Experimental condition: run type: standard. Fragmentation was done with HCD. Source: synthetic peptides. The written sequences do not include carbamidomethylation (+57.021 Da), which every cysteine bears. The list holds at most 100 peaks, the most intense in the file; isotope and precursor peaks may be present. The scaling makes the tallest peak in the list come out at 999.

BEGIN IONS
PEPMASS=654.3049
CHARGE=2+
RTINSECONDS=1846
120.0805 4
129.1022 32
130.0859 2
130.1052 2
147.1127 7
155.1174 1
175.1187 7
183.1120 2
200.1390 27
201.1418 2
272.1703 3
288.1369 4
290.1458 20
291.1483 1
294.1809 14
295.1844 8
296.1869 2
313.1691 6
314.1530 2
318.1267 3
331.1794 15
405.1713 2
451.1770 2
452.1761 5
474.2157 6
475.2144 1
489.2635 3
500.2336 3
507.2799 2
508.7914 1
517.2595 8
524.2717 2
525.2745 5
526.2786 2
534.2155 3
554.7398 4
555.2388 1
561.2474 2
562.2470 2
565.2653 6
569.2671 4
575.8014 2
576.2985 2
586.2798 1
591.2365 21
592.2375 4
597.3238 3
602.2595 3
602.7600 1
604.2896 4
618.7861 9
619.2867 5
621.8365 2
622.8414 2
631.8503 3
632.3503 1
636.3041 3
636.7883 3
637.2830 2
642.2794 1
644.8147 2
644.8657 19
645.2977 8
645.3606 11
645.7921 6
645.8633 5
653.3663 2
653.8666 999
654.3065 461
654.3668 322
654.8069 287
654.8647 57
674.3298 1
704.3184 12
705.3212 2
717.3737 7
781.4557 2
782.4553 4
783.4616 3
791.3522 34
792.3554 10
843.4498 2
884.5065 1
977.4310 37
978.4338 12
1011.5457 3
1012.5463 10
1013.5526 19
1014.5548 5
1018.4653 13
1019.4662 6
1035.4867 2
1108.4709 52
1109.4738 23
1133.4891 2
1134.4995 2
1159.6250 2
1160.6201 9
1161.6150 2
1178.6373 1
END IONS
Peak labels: 175.1187 [y1] | 290.1458 [y2] | 405.1713 [y3] | 534.2155 [y4] | 591.2365 [y5] | 704.3184 [y6] | 791.3522 [y7] | 977.4310 [y8] | 1108.4709 [y9] | 554.7398 [y9++] | 618.7861 [y10++] | 200.1390 [b2] | 331.1794 [b3] | 517.2595 [b4] | 604.2896 [b5] | 717.3737 [b6] | 1018.4653 [b9] | 1133.4891 [b10] | 183.1120 [b2-NH3] | 313.1691 [b3-H2O] | 314.1530 [b3-NH3] | 500.2336 [b4-NH3] | 586.2798 [b5-H2O] | 489.2635 [a4] | 576.2985 [a5] | 645.2977 [precursor-H2O++] | 654.3065 [precursor++] | 318.1267 [internal MW] | 201.1418 [b2 iso1] | 291.1483 [y2 iso1] | 555.2388 [y9++ iso1] | 592.2375 [y5 iso1] | 619.2867 [y10++ iso1] | 654.8069 [precursor++ iso1] | 705.3212 [y6 iso1] | 792.3554 [y7 iso1] | 978.4338 [y8 iso1] | 1019.4662 [b9 iso1] | 1109.4738 [y9 iso1] | 1134.4995 [b10 iso1]
Hits:
1) AKMWSLGEDDR [secure, 99%]
Intensity explained: 41% | Backbone bonds with an ion: 10 of 10